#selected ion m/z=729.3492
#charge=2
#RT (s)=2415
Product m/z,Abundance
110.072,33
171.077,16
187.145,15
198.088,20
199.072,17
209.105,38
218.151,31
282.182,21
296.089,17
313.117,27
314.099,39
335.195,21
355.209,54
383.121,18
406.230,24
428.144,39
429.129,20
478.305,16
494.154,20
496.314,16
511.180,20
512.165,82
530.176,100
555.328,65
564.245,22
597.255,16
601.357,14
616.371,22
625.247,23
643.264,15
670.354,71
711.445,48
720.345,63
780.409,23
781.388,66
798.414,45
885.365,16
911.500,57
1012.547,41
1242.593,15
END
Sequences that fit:
1. QSDDTIQDSLHAK, confident
Modified residues: none | Error: +3.0 ppm | Share of listed intensity explained: 67% | Backbone bonds with an ion: 8 of 12 | Protein match: Outer dynein arm-docking complex subunit 3 (ODAD3, A5D8V7)
Peaks accounted for:
- 110.072: imm(H)
- 198.088: b2-H2O
- 199.072: b2-NH3
- 209.105: int. HA
- 218.151: y2
- 313.117: b3-H2O
- 314.099: b3-NH3
- 355.209: y3
- 428.144: b4-H2O
- 429.129: b4-NH3
- 530.176: b5-NH3
- 555.328: y5
- 643.264: b6-NH3
- 670.354: y6
- 720.345: prec-H2O^2
- 780.409: y7-H2O
- 781.388: y7-NH3
- 798.414: y7
- 885.365: b8-H2O
- 911.500: y8
- 1012.547: y9
- 1242.593: y11

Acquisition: Source species: Homo sapiens. Fragmentation = HCD.